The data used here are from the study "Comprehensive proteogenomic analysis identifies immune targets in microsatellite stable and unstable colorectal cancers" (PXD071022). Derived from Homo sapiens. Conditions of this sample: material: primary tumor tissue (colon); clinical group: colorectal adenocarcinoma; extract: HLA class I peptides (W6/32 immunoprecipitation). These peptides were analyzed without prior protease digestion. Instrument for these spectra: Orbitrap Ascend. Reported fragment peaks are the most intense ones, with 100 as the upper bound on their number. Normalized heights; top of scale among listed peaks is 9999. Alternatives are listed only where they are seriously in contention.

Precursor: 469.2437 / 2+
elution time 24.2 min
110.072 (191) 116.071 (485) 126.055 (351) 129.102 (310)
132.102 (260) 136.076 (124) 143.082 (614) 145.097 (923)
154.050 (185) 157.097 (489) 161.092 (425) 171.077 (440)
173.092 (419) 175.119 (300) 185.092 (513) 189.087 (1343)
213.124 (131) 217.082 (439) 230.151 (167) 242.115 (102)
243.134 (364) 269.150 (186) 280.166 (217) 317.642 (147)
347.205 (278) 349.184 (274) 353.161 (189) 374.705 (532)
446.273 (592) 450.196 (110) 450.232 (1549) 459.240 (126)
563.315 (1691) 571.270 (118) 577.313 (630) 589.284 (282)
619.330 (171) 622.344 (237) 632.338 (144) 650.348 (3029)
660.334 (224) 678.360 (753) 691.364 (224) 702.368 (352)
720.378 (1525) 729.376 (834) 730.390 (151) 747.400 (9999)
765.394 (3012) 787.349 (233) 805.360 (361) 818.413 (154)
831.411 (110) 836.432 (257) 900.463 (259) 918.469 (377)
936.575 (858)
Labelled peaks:
| m/z | ion |
|---|---|
| 175.119 | y1 |
| 347.205 | y3 |
| 446.273 | y4 |
| 577.313 | y5 |
| 678.360 | y6 |
| 765.394 | y7 |
| 836.432 | y8 |
| 173.092 | b2 |
| 818.413 | y8-H2O |
| 242.115 | b3-H2O |
| 145.097 | a2 |
Best match: TASTMVTAR
Posterior probability: 0.98
Also possible: none close
Elemental formula: C37H68N12O14S
Monoisotopic mass: 936.4699 Da
Error: +3.2 ppm
Bond coverage: 7 of 8
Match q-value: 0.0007
Precursor neutral mass: 936.473 Da
Residues the ladder does not order: T7-A8